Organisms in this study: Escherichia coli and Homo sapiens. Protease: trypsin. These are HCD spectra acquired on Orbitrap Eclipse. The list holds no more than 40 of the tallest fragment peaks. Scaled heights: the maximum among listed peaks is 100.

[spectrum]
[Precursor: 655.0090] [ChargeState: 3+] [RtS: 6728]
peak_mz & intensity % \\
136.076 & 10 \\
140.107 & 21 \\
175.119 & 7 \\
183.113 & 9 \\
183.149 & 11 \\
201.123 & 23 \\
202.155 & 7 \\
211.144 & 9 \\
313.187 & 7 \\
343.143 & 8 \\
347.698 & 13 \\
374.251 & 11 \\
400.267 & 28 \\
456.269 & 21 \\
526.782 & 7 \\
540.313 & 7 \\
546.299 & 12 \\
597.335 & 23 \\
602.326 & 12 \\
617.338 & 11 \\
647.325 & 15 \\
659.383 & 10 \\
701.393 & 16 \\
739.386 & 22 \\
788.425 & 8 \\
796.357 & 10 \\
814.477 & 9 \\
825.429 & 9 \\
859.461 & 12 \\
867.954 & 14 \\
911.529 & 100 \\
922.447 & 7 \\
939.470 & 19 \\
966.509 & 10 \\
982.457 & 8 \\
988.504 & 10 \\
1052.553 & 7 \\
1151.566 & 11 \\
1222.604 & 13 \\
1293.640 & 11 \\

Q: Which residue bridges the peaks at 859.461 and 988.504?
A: Spacing 129.043 -> glutamate (E), residue mass 129.043.

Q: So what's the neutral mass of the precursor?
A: From (m/z − 1.00728) × 3 we get 1962.005 Da.

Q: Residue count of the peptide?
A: 18 residues in total.

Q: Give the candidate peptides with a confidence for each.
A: EVSGIK(prop)AAYEAELGDARK
Match probability: 90%

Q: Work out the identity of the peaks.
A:
imm(Y)	136.076
a2	201.123
y3	374.251
y5	546.299
y12^2	647.325
y6	659.383
y13^2	739.386
y7	788.425
y8	859.461
y16^2	867.954
y9	988.504
y10	1151.566
y11	1222.604
y12	1293.640

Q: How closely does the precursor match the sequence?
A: -0.3 ppm, based on a calculated m/z of 655.0092.

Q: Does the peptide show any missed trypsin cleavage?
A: Count: 1. Location: after R17.

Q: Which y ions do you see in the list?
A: y3, y5, y6, y7, y8, y9, y10, y11, y12, y13 and y16.

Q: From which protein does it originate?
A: Prelamin-A/C (LMNA, P02545, Homo sapiens), residues 73 to 90.